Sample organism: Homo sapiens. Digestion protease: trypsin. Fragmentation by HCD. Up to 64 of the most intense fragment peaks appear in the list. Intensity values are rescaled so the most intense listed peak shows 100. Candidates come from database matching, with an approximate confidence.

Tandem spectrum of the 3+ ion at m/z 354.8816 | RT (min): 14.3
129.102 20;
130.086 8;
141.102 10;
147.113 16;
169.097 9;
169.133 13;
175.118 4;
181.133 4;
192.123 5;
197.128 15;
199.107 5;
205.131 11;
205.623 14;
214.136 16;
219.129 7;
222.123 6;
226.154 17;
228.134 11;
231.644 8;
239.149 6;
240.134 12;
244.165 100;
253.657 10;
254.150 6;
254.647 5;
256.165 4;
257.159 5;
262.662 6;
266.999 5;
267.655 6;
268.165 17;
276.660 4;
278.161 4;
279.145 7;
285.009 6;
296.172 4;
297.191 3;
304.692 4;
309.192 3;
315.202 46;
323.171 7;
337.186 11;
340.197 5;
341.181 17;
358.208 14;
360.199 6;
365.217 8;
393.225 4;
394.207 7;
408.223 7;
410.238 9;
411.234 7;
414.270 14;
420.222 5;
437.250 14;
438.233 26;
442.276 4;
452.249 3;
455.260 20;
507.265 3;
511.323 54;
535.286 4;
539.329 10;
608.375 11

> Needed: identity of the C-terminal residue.
K (lysine).

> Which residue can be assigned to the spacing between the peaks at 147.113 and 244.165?
Difference 97.052, in line with proline (P) (residue mass 97.053).

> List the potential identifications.
QKTPPPVAPK (99%)

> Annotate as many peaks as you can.
147.113 = y1, 244.165 = y2, 315.202 = y3, 414.270 = y4, 511.323 = y5, 256.165 = y5²⁺, 608.375 = y6, 304.692 = y6²⁺, 257.159 = b2, 358.208 = b3, 455.260 = b4, 228.134 = b4²⁺, 276.660 = b5²⁺, 410.238 = b8²⁺, 129.102 = y1-H2O, 130.086 = y1-NH3, 226.154 = y2-H2O, 297.191 = y3-H2O, 239.149 = b2-H2O, 240.134 = b2-NH3, 340.197 = b3-H2O, 341.181 = b3-NH3, 437.250 = b4-H2O, 438.233 = b4-NH3, 219.129 = b4-H2O²⁺, 535.286 = b5-NH3, 267.655 = b5-H2O²⁺, 141.102 = int AP-CO, 169.097 = int AP, 169.133 = int PV-CO, 197.128 = int PV, 199.107 = int TP, 268.165 = int PVA, 365.217 = int PPVA

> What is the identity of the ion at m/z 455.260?
The annotation at m/z 455.260 is b4, which stands for the first 4 residues (QKTP), charge 1+.